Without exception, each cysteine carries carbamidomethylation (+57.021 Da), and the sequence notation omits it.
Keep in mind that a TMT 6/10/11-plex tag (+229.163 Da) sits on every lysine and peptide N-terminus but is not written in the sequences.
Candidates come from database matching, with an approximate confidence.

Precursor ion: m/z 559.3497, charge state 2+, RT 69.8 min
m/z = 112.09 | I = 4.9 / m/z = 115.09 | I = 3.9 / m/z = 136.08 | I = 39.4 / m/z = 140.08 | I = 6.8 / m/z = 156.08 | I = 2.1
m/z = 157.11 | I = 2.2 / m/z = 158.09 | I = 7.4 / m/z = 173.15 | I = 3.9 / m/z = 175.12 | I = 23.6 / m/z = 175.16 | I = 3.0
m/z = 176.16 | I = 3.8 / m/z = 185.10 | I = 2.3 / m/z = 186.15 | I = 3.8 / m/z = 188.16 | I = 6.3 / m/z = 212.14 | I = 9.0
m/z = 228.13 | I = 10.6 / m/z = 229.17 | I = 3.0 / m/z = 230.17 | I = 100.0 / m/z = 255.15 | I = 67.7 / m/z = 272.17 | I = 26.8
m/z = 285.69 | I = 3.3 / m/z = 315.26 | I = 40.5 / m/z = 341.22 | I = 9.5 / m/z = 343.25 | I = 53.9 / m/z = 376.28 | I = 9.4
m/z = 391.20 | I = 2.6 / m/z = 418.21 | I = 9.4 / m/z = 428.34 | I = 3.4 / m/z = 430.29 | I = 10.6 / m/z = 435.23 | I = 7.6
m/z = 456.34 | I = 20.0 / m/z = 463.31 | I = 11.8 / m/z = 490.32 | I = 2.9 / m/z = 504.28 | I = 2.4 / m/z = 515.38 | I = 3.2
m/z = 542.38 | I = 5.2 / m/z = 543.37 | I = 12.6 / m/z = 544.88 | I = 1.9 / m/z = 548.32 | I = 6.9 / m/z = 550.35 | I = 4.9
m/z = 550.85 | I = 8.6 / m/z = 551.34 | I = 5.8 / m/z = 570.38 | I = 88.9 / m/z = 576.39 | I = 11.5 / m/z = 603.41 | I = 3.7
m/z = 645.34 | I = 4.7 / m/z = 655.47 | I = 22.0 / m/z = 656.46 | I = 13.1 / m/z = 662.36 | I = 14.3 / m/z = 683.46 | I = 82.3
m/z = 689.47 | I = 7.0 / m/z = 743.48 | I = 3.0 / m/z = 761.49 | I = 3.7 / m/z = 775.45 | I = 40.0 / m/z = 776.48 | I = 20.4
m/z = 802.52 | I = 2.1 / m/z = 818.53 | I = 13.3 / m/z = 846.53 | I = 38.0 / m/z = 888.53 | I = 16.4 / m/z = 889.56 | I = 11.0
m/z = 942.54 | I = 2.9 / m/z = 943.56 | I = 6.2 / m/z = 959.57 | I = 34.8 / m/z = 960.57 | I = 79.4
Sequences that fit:
1) ILNLYPR (fair)
2) LLNLYPR (speculative)
The I/L forms fit the peaks equally well.
Identified fragments for the leading candidate: 112.09 [imm R-NH3], 136.08 [imm Y], 157.11 [y1-H2O], 158.09 [y1-NH3], 175.12 [y1], 228.13 [int(LN)], 230.17 [whole tag], 255.15 [y2-NH3], 272.17 [y2], 315.26 [a1], 341.22 [int(LNL)], 343.25 [b1], 391.20 [int(NLY)], 418.21 [y3-NH3], 428.34 [a2], 435.23 [y3], 456.34 [b2], 504.28 [int(LNLY)], 542.38 [a3], 548.32 [y4], 550.35 [parent-H2O++], 570.38 [b3], 645.34 [y5-NH3], 655.47 [a4], 662.36 [y5], 683.46 [b4], 775.45 [y6], 818.53 [a5], 846.53 [b5]

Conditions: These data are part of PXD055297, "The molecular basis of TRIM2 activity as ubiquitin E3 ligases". The study's record names Homo sapiens and Mus musculus. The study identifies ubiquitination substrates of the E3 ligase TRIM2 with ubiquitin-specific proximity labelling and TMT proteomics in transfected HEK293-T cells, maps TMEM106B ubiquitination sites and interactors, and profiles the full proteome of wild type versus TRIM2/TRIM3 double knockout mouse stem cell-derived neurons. The sample: method: TMT isobaric labelling, high pH reversed-phase fractionation, nanoLC-MS/MS DDA; fraction: fraction 7. Protease: trypsin. Precursor fragmentation: HCD.